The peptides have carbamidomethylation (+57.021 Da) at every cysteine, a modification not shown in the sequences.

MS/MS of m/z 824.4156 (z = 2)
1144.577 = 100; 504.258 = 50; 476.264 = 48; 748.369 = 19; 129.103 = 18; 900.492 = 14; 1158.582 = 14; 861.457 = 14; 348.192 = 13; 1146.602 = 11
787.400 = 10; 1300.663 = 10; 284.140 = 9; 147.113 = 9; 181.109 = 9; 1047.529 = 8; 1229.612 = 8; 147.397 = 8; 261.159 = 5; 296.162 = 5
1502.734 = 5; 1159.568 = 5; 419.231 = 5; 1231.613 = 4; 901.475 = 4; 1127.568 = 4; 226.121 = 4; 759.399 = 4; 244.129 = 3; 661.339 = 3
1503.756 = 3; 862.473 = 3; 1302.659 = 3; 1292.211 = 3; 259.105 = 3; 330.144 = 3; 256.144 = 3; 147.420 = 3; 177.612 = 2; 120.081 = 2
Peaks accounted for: {"147.113": "y1 +K", "261.159": "y2 +N", "348.192": "y3 +S", "419.231": "y4 +A", "661.339": "y7 +GNA", "748.369": "y8 +S", "861.457": "y9 +I", "1047.529": "y10 +W", "1144.577": "y11 +P", "296.162": "b3 +[Gln->pyro-Glu]-QAL", "504.258": "b5 +AH", "787.400": "b7 +PW", "900.492": "b8 +I", "1158.582": "b11 +SGN", "1229.612": "b12 +A", "1300.663": "b13 +A", "129.103": "y1-H2O", "244.129": "y2-NH3", "1127.568": "y11-NH3", "476.264": "a5", "759.399": "a7", "259.105": "internal SGN", "284.140": "internal PW", "330.144": "internal SGNA"}
Top hit: [Gln->pyro-Glu]-QALAHPWISGNAASNK [0.99]
Mods: cyclisation to pyroglutamate on the N-terminus
Calculated mass: 1646.8165 Da
Precursor error: +0.1 ppm
Bond coverage: 11 of 15
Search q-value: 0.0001
Protein's organism: Trichoplusia ni
Observed mass: 1646.817 Da

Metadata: The study's record names Spodoptera frugiperda and Trichoplusia ni. Protein digestion was performed with trypsin. The peak lists were processed by MaxQuant, which moves fragments of known charge to their 1+ m/z.